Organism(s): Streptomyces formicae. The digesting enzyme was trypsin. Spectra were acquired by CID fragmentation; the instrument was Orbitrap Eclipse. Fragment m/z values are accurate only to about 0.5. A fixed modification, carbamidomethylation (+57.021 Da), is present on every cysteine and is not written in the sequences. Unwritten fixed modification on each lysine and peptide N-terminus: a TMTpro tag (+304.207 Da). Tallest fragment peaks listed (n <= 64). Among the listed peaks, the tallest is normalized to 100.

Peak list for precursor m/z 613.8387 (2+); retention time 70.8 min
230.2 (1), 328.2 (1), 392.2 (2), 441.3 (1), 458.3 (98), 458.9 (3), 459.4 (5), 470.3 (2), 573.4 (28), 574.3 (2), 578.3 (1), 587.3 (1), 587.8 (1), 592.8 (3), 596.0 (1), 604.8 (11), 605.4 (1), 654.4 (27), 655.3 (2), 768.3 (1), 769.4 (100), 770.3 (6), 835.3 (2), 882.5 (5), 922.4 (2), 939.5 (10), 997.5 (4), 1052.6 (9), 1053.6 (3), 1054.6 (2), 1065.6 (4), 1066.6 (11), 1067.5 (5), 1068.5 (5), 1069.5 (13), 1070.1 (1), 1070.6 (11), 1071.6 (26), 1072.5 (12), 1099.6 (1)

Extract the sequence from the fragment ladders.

Converting the precursor at m/z 613.8387 (2+) to neutral mass gives 1225.663 Da.

b ladder (N-terminus first), start = proton (1.007):
b1 392.2: +391.2 = S with the terminal +304.21
b3 654.4: +262.2 = a gap that could be D + F, or D + M(+15.99), or M + M, or V + Y
b4 769.4: +115.0 = D
b5 882.5: +113.1 = L/I
b6 939.5: +57.0 = G
b7 1052.6: +113.1 = L/I
How far from the last b ion to MH+ minus water? 156.1 = R

From these steps alone: S[gap 262.2]DLGLR. L = Leu or Ile.

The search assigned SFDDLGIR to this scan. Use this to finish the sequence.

- FD: calculated 262.095, observed 262.2
Peptide mass: 1225.663 Da (calculated).

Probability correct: 99%
Fragment annotation: 769.4 [b4], 458.3 [y4], 573.4 [y5], 654.4 [b3], 604.8 [precursor-H2O^2+], 939.5 [b6], 1052.6 [b7], 770.3 [b4 isotope], 882.5 [b5], 1053.6 [b7 isotope], 574.3 [y5 isotope], 392.2 [b1], 655.3 [b3 isotope]